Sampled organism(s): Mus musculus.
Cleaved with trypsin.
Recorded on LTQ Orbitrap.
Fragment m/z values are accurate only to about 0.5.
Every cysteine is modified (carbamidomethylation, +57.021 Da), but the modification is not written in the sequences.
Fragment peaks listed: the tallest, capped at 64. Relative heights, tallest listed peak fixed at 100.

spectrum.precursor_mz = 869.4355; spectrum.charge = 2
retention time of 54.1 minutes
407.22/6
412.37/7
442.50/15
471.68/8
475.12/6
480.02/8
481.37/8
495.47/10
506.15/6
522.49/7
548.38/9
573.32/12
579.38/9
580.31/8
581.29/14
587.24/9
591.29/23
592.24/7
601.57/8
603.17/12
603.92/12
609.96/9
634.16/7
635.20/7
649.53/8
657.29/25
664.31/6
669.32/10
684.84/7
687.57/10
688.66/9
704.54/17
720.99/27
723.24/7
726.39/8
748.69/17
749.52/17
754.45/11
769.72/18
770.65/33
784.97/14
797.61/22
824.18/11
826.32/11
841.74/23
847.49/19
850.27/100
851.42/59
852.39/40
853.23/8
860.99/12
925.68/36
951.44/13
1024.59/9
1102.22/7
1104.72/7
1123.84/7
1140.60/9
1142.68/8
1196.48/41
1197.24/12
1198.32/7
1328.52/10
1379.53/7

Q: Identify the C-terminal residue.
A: Lysine (K)

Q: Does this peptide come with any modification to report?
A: Yes, it bears a heavy SILAC label on K16.

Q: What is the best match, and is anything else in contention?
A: VVVLMGSTSDLGHCEK(+6)
Reliability: 0.99

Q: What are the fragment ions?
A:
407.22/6 ?
412.37/7 ?
442.50/15 y3
471.68/8 ?
475.12/6 ?
480.02/8 ?
481.37/8 ?
495.47/10 ?
506.15/6 ?
522.49/7 ?
548.38/9 ?
573.32/12 ?
579.38/9 y4
580.31/8 ?
581.29/14 b6-H2O
587.24/9 ?
591.29/23 ?
592.24/7 ?
601.57/8 ?
603.17/12 ?
603.92/12 ?
609.96/9 ?
634.16/7 ?
635.20/7 ?
649.53/8 ?
657.29/25 ?
664.31/6 y12^2
669.32/10 ?
684.84/7 ?
687.57/10 ?
688.66/9 ?
704.54/17 ?
720.99/27 y13^2
723.24/7 ?
726.39/8 ?
748.69/17 ?
749.52/17 ?
754.45/11 ?
769.72/18 ?
770.65/33 y14^2
784.97/14 ?
797.61/22 ?
824.18/11 ?
826.32/11 ?
841.74/23 ?
847.49/19 y7-NH3
850.27/100 ?
851.42/59 ?
852.39/40 ?
853.23/8 ?
860.99/12 ?
925.68/36 ?
951.44/13 y8
1024.59/9 ?
1102.22/7 ?
1104.72/7 ?
1123.84/7 ?
1140.60/9 ?
1142.68/8 b12-NH3
1196.48/41 y11
1197.24/12 ?
1198.32/7 ?
1328.52/10 ?
1379.53/7 ?